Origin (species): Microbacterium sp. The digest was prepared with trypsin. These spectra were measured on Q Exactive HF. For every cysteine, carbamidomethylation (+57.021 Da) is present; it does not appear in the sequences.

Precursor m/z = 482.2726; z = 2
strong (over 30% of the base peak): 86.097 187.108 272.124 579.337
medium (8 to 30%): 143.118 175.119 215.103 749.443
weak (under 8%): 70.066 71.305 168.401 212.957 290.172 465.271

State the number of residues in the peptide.
Residue count: 9.

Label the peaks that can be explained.
imm(P) = 70.066, imm(L/I) = 86.097, y1 = 175.119, a2 = 187.108, b2 = 215.103, b3 = 272.124, y5(2+) = 290.172, y5 = 579.337, y7 = 749.443

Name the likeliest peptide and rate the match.
1. DVGIPGHLR - secure